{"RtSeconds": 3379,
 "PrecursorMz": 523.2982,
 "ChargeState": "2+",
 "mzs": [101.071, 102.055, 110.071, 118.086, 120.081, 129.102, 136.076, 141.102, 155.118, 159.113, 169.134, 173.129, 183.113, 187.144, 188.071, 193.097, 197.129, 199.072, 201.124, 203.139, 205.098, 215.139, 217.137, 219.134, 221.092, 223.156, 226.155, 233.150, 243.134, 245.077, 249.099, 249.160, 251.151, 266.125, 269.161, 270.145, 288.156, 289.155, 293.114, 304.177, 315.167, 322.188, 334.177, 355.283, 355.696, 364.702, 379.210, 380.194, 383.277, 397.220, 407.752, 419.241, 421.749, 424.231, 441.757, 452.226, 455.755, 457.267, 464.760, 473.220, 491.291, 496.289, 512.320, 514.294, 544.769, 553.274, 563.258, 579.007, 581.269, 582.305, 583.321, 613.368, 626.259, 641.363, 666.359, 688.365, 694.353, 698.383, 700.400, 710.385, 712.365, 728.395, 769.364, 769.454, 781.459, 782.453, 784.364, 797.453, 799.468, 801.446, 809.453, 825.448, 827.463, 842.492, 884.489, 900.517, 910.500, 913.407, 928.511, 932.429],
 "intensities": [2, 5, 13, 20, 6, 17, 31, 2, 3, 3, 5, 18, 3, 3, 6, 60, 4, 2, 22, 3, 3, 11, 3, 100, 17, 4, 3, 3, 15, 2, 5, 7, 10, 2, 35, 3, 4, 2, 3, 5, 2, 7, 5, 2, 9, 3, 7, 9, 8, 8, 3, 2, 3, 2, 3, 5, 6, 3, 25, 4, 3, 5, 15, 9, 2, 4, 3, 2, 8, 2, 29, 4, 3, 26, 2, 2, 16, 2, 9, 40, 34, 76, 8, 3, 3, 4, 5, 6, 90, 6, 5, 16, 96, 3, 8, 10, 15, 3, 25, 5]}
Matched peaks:
118.086  y1
219.134  y2
383.277  b3
512.320  b4
641.363  b5
728.395  b6
364.702  b6++
827.463  b7
928.511  b8
464.760  b8++
201.124  y2-H2O
710.385  b6-H2O
355.696  b6-H2O++
809.453  b7-H2O
910.500  b8-H2O
455.755  b8-H2O++
355.283  a3
613.368  a5
700.400  a6
799.468  a7
900.517  a8
514.294  parent-H2O++
215.139  int(IE-CO)
243.134  int(IE)
270.145  int(SVT-H2O)
288.156  int(SVT)
102.055  imm E
First choice: RLIEESVTV
Certainty: 0.99
Theoretical neutral mass: 1044.5815 Da
Precursor error: +0.3 ppm
Explained intensity: 55%
Cleavages seen: 6 of 8
Taxon: Homo sapiens
Measured neutral mass: 1044.582 Da

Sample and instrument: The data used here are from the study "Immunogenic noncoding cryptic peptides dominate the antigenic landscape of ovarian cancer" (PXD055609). Biological source: Homo sapiens. Sample details: clinical group: metastatic ovarian cancer; extract: HLA class I immunopeptidome. Take into account that no protease digestion was applied to these peptides. Instrument used: Orbitrap Eclipse. Fragmentation used: HCD.